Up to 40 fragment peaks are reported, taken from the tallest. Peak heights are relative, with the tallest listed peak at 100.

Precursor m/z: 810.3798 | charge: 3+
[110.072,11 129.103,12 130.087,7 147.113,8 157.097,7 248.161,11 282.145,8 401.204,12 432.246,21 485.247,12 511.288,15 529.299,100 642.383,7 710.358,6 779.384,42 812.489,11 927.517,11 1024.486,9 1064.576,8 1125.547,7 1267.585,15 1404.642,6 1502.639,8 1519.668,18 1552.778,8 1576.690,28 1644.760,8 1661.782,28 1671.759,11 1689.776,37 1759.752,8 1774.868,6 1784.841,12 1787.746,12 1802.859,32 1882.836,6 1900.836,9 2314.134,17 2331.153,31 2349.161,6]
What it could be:
#1 SPSGRPQS[Phospho]PGGYNHDGLLPPSTK	confident, 99%
PTMs: phosphorylation on S8
Theoretical neutral mass: 2428.1173 Da
Explained intensity: 75%
Cleavages seen: 11 of 22
From protein: Membrane-associated guanylate kinase, WW and PDZ domain-containing protein 2-like (A0A913XPW5)
Position in protein: 465-487
Residues whose order the peaks leave open: S1-R5, P6-Q7, P9-N13, G16-L17, P20-S21
What each peak is:
ion	m/z
immonium H	110.072
y1-H2O	129.103
y1-NH3	130.087
y1	147.113
a2	157.097
y2	248.161
PPS internal	282.145
y4	432.246
b5	485.247
y5-H2O	511.288
y5	529.299
y6	642.383
b7	710.358
b8-H3PO4	779.384
y8	812.489
y9	927.517
y10	1064.576
b13-H3PO4	1267.585
b14-H3PO4	1404.642
b15-H3PO4	1519.668
y15	1552.778
b16-H3PO4	1576.690
b17-H3PO4	1689.776
a17	1759.752
b17	1787.746
b18-H3PO4	1802.859
b18-H2O	1882.836
b18	1900.836

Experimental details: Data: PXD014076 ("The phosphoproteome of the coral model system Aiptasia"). The sample material stems from Exaiptasia diaphana. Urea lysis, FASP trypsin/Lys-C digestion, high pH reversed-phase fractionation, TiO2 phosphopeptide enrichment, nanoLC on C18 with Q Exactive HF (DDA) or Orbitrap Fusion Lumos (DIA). The sample: material: whole anemones; extract: TiO2 phosphopeptide enrichment after high pH fractionation. The proteins were cleaved with trypsin. Fragment peaks have been charge-reduced to 1+ wherever their charge could be determined.